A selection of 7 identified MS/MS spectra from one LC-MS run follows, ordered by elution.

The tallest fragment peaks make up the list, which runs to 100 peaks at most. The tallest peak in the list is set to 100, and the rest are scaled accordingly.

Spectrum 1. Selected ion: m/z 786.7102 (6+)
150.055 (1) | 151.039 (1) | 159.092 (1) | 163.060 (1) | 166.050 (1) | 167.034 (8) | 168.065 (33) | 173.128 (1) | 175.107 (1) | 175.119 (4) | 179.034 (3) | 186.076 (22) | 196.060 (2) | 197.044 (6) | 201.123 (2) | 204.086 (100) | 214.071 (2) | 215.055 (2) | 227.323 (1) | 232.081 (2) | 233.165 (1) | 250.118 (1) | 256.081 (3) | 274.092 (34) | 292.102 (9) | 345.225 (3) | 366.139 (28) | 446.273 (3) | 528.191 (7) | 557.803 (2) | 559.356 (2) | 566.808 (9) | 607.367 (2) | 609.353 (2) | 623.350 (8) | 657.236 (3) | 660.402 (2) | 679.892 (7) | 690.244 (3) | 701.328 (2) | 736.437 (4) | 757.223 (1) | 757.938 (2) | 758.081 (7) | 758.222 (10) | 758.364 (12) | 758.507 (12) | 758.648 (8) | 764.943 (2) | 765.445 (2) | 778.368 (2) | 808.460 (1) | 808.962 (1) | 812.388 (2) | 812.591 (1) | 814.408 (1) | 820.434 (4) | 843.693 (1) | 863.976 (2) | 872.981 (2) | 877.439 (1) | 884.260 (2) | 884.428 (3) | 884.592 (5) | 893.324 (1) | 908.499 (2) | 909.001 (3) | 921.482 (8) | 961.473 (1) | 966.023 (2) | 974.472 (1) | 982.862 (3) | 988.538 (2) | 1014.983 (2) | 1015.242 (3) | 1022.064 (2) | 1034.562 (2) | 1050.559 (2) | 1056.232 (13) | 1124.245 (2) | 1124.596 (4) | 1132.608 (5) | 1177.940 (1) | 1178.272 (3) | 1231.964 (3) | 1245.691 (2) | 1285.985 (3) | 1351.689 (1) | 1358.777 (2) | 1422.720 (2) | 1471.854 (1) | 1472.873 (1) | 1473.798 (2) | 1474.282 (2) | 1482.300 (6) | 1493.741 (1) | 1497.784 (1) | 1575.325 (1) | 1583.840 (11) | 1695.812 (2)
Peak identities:
- 175.119: y1 +R
- 345.225: y3 +GL
- 446.273: y4 +T
- 559.356: y5 +L
- 660.402: y6 +T
- 820.434: y7 +C[Carbamidomethyl]
- 921.482: y8 +T
- 1034.562: y9 +L
- 201.123: b2 +LS
- 607.367: b5 +LHR
- 1132.608: b10
- 566.808: b10²⁺
- 1245.691: b11 +L
- 623.350: b11²⁺
- 1358.777: b12 +L
- 679.892: b12²⁺
- 1471.854: b13 +L
- 736.437: b13²⁺
- 764.943: b14²⁺ +G
- 808.460: b15²⁺ +S
- 872.981: b16²⁺ +E
- 908.499: b17²⁺ +A
- 1022.064: b19²⁺ +NL
- 557.803: b10-H2O²⁺
- 863.976: b16-H2O²⁺
- 173.128: a2
- 168.065: oxonium HexNAc-2H2O
- 186.076: oxonium HexNAc-H2O
- 204.086: oxonium HexNAc
- 274.092: oxonium NeuAc-H2O
- 292.102: oxonium NeuAc
- 366.139: oxonium HexHexNAc
- 528.191: oxonium Hex2HexNAc
- 657.236: oxonium HexHexNAcNeuAc
- 988.538: Y0³⁺
- 1056.232: Y1³⁺
- 1177.940: Y3³⁺
- 1231.964: Y4³⁺
- 1285.985: Y5³⁺
- 1482.300: Y0²⁺
- 1583.840: Y1²⁺
- 765.445: b14²⁺ 13C
- 808.962: b15²⁺ 13C
- 909.001: b17²⁺ 13C
- 1178.272: Y3³⁺ 13C
ID: LSLHRPALEDLLLGSEAN[Glycan:HexNAc4Hex4NeuAc1]LTC[Carbamidomethyl]TLTGLR [fairly confident]
Mass error: +0.5 ppm
Matched intensity: 71%
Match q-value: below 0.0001

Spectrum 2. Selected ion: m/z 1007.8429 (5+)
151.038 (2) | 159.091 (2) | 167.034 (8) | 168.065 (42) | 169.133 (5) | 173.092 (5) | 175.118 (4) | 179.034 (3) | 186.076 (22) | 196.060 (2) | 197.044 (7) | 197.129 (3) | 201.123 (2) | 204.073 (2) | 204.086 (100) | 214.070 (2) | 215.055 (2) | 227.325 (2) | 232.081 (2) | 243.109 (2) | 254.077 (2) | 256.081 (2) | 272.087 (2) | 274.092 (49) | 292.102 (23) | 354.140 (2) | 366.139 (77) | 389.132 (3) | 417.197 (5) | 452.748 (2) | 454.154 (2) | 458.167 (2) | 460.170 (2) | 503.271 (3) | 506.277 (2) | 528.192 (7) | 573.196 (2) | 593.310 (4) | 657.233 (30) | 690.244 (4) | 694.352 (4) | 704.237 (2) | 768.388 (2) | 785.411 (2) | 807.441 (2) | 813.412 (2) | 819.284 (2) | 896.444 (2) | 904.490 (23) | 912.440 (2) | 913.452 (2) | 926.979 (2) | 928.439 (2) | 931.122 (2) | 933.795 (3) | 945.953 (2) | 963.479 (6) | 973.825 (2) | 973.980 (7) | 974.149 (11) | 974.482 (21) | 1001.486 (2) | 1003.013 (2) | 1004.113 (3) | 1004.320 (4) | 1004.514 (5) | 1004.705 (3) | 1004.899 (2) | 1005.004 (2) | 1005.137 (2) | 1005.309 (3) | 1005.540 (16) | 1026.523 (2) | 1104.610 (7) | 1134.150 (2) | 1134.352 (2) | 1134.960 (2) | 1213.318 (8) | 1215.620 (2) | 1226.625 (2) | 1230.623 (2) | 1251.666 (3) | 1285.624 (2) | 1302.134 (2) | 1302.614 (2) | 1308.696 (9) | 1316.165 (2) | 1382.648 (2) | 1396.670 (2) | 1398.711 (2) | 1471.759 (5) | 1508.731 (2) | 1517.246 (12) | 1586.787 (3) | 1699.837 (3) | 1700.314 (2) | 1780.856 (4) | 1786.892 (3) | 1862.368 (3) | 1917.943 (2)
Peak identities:
- 175.118: y1 +R
- 506.277: y4 +MSI
- 593.310: y5 +S
- 694.352: y6 +T
- 807.441: y7 +L
- 904.490: y8 +P
- 452.748: y8²⁺
- 1005.540: y9 +T
- 503.271: y9²⁺
- 1104.610: y10 +V
- 1251.666: y11 +F
- 1308.696: y12 +G
- 1471.759: y13 +Y
- 1586.787: y14 +D
- 1786.892: y16 +SL
- 1917.943: y17 +M
- 785.411: b8
- 768.388: b8-NH3
- 896.444: b9-NH3
- 1226.625: b12-H2O
- 168.065: oxonium HexNAc-2H2O
- 186.076: oxonium HexNAc-H2O
- 204.086: oxonium HexNAc
- 274.092: oxonium NeuAc-H2O
- 292.102: oxonium NeuAc
- 366.139: oxonium HexHexNAc
- 528.192: oxonium Hex2HexNAc
- 657.233: oxonium HexHexNAcNeuAc
- 1517.246: Y1²⁺
- 1699.837: Y3²⁺
- 1780.856: Y4²⁺
- 201.123: internal LS
ID: AN[Glycan:HexNAc4Hex5NeuAc2]LSSQALQMSLDYGFVTPLTSMSIR [fairly confident]
Mass error: +0.3 ppm
Matched intensity: 69%
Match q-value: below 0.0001

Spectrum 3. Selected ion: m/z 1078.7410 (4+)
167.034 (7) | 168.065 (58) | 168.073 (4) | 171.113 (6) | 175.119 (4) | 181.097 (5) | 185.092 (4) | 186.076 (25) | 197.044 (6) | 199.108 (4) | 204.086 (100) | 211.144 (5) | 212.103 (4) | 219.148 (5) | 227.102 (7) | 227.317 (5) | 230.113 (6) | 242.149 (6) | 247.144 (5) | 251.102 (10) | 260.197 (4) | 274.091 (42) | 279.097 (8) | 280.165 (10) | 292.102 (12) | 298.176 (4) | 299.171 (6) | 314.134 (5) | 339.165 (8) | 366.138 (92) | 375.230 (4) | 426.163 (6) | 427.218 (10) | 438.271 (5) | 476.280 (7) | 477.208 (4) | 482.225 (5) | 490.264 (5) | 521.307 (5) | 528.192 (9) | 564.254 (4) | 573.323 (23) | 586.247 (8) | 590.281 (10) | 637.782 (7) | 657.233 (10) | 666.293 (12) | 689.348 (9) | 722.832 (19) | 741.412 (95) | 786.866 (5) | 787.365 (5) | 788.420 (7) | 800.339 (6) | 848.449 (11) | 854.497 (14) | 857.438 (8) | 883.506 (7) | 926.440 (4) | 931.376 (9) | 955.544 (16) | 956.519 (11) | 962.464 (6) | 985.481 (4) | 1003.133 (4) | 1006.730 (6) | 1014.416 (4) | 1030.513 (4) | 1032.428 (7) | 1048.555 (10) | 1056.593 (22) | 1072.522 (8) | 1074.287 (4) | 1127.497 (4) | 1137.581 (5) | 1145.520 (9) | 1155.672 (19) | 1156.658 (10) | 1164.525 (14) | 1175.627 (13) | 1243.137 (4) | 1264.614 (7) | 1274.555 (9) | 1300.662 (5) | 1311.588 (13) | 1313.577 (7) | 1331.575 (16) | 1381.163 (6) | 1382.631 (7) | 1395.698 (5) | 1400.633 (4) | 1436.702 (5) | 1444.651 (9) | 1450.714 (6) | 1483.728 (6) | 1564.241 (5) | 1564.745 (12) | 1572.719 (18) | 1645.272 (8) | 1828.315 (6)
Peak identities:
- 175.119: y1 +R
- 490.264: y4 +ESV
- 848.449: y8
- 1048.555: y10 +TV
- 1450.714: b13
- 168.065: oxonium HexNAc-2H2O
- 186.076: oxonium HexNAc-H2O
- 204.086: oxonium HexNAc
- 274.091: oxonium NeuAc-H2O
- 292.102: oxonium NeuAc
- 366.138: oxonium HexHexNAc
- 528.192: oxonium Hex2HexNAc
- 657.233: oxonium HexHexNAcNeuAc
- 1300.662: Y1²⁺
- 1564.241: Y4²⁺
- 1645.272: Y5²⁺
- 1564.745: Y4²⁺ 13C
ID: GC[Carbamidomethyl]VLLSYLN[Glycan:HexNAc4Hex5NeuAc1]ETVTVSASLESVR selected as M+1 [fairly confident]
Matched intensity: 36%
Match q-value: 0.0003

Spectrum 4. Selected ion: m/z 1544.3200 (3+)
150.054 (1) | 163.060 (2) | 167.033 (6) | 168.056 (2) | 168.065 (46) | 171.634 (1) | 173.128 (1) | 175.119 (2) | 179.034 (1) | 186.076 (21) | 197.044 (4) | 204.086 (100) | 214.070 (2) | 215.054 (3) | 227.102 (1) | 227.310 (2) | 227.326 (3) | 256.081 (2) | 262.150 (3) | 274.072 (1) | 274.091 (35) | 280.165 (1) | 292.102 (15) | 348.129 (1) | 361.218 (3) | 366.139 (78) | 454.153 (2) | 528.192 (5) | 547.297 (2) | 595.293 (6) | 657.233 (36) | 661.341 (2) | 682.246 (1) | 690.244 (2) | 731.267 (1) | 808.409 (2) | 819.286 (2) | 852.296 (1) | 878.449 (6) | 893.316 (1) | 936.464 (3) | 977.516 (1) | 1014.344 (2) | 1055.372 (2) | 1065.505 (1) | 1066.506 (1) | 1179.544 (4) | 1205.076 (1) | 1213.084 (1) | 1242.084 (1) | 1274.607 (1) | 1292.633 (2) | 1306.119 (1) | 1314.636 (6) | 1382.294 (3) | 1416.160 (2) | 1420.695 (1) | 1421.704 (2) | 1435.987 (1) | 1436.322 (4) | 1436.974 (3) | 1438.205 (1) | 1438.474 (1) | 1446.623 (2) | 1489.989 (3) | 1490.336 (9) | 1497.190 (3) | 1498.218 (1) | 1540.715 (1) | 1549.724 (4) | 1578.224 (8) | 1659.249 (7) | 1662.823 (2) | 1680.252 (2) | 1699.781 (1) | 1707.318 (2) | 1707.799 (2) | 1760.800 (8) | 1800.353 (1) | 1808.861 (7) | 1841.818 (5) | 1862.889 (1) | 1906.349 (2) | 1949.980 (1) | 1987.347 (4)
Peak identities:
- 175.119: y1 +R
- 262.150: y2 +S
- 361.218: y3 +V
- 547.297: y4 +W
- 661.341: y5 +N
- 808.409: y6 +F
- 936.464: y7 +Q
- 1065.505: y8 +E
- 1179.544: y9 +N
- 1292.633: y10 +L
- 1420.695: y11 +Q
- 1549.724: y12 +E
- 1662.823: y13 +L
- 1949.980: y16 +SSL
- 168.065: oxonium HexNAc-2H2O
- 186.076: oxonium HexNAc-H2O
- 204.086: oxonium HexNAc
- 274.091: oxonium NeuAc-H2O
- 292.102: oxonium NeuAc
- 366.139: oxonium HexHexNAc
- 528.192: oxonium Hex2HexNAc
- 657.233: oxonium HexHexNAcNeuAc
- 1213.084: Y0²⁺
- 1314.636: Y1²⁺
- 1416.160: Y2²⁺
- 1497.190: Y3²⁺
- 1578.224: Y4²⁺
- 1659.249: Y5²⁺
- 1066.506: y8 13C
- 1421.704: y11 13C
ID: M[Oxidation]LN[Glycan:HexNAc4Hex5NeuAc2]TSSLLEQLNEQFNWVSR selected as M+1 [fairly confident]
Matched intensity: 75%
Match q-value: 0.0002

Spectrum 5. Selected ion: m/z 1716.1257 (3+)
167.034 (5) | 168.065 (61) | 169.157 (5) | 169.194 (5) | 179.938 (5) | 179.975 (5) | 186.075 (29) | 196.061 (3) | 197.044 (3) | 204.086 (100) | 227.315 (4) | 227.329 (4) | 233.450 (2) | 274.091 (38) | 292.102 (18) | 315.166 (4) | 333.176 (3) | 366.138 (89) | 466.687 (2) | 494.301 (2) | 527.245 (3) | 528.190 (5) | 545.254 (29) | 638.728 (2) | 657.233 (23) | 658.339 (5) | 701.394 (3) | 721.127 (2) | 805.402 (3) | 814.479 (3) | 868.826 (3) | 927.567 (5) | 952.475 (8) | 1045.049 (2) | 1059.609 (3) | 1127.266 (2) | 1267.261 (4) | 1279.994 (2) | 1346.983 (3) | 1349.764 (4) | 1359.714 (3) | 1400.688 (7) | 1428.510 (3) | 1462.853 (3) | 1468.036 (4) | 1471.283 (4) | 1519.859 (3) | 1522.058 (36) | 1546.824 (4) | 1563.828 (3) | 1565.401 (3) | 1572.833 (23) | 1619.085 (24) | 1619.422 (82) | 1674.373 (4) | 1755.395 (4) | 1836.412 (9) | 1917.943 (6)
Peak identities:
- 333.176: y3 +EGK
- 545.254: y5 +PD
- 658.339: y6 +L
- 805.402: y7 +F
- 952.475: y8 +F
- 701.394: b6
- 814.479: b7 +L
- 927.567: b8 +L
- 1349.764: b11 +MKY
- 1462.853: b12 +L
- 1519.859: b13 +G
- 315.166: y3-H2O
- 527.245: y5-H2O
- 168.065: oxonium HexNAc-2H2O
- 186.075: oxonium HexNAc-H2O
- 204.086: oxonium HexNAc
- 274.091: oxonium NeuAc-H2O
- 292.102: oxonium NeuAc
- 366.138: oxonium HexHexNAc
- 528.190: oxonium Hex2HexNAc
- 657.233: oxonium HexHexNAcNeuAc
- 1471.283: Y0²⁺
- 1572.833: Y1²⁺
- 1674.373: Y2²⁺
- 1755.395: Y3²⁺
- 1836.412: Y4²⁺
ID: KLSSWVLLMKYLGN[Glycan:HexNAc4Hex5NeuAc2]ATAIFFLPDEGK [fairly confident]
Mass error: +0.1 ppm
Matched intensity: 66%
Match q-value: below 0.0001

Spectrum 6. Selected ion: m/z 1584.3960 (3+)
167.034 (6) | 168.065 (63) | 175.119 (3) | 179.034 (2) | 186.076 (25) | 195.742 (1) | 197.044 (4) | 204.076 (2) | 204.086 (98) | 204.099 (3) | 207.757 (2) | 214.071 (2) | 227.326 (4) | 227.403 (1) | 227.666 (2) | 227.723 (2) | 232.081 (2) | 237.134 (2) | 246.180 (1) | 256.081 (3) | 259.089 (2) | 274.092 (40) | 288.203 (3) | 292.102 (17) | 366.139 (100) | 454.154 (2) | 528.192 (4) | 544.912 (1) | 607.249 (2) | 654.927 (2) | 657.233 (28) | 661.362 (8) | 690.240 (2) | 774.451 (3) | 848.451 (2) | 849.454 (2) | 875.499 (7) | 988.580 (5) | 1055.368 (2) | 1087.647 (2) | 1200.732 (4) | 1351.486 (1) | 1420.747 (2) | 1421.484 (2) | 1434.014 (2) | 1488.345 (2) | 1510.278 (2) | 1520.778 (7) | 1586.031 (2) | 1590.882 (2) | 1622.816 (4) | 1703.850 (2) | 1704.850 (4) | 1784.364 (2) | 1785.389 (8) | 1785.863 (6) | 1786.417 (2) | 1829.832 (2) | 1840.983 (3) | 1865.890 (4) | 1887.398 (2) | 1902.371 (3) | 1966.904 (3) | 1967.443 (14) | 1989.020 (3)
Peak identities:
- 175.119: y1 +R
- 288.203: y2 +L
- 661.362: y5 +PFE
- 774.451: y6 +L
- 875.499: y7 +T
- 988.580: y8 +I
- 1087.647: y9 +V
- 1200.732: y10 +L
- 1590.882: y13 +FQD
- 1840.983: y15 +SY
- 237.134: b2 +VH
- 607.249: b6-NH3
- 168.065: oxonium HexNAc-2H2O
- 186.076: oxonium HexNAc-H2O
- 204.086: oxonium HexNAc
- 274.092: oxonium NeuAc-H2O
- 292.102: oxonium NeuAc
- 366.139: oxonium HexHexNAc
- 528.192: oxonium Hex2HexNAc
- 657.233: oxonium HexHexNAcNeuAc
- 1520.778: Y1²⁺
- 1784.364: Y4²⁺
ID: VHN[Glycan:HexNAc4Hex5NeuAc1]GSEILFSYFQDLVITLPFELR [fairly confident]
Mass error: +1.9 ppm
Matched intensity: 78%
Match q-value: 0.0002

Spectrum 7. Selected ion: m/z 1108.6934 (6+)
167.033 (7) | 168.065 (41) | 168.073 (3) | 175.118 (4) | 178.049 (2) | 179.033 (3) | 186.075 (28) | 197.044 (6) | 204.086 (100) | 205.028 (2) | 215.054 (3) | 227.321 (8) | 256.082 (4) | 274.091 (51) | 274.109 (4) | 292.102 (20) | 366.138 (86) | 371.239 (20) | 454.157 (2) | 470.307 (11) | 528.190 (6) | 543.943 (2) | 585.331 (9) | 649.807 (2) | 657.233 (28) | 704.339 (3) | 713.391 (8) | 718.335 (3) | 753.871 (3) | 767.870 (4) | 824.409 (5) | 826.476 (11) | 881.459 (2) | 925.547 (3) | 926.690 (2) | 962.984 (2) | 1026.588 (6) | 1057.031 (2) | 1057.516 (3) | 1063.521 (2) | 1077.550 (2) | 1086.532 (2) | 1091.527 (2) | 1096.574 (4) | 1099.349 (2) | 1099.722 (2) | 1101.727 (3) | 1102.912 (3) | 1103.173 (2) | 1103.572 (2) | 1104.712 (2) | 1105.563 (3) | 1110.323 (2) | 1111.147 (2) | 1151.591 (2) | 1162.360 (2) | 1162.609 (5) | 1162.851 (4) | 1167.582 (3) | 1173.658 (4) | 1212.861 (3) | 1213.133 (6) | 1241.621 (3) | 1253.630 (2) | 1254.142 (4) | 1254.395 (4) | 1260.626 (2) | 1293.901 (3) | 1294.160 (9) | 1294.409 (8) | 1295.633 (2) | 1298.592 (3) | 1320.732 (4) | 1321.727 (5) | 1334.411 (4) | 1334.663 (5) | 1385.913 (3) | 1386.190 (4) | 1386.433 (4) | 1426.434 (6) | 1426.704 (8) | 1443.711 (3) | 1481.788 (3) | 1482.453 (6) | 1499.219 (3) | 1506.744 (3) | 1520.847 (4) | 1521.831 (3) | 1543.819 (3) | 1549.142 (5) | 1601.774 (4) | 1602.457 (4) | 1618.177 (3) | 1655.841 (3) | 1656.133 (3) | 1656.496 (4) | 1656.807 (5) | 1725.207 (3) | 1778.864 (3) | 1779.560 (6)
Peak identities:
- 175.118: y1 +R
- 371.239: y3 +PV
- 470.307: y4 +V
- 585.331: y5 +D
- 713.391: y6 +Q
- 826.476: y7 +L
- 925.547: y8 +V
- 1026.588: y9 +T
- 1173.658: y10 +F
- 1320.732: y11 +F
- 1520.847: y13 +SL
- 1298.592: b12
- 649.807: b12²⁺
- 718.335: b13²⁺ +H
- 767.870: b14²⁺ +V
- 824.409: b15²⁺ +L
- 168.065: oxonium HexNAc-2H2O
- 186.075: oxonium HexNAc-H2O
- 204.086: oxonium HexNAc
- 274.091: oxonium NeuAc-H2O
- 292.102: oxonium NeuAc
- 366.138: oxonium HexHexNAc
- 528.190: oxonium Hex2HexNAc
- 657.233: oxonium HexHexNAcNeuAc
- 1293.901: Y4⁴⁺
- 1334.411: Y5⁴⁺
- 1549.142: Y1³⁺
- 1294.160: Y4⁴⁺ 13C
- 1294.409: Y4⁴⁺ 13C2
- 1321.727: y11 13C
- 1334.663: Y5⁴⁺ 13C
ID: SNHVSRTEVSSNHVLIYLDKVSN[Glycan:HexNAc4Hex5NeuAc2]QTLSLFFTVLQDVPVR [fairly confident]
Mass error: +0.7 ppm
Matched intensity: 68%
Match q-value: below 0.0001

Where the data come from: Sample conditions: material: plasma. The protease here was trypsin. The spectra were recorded with HCD fragmentation.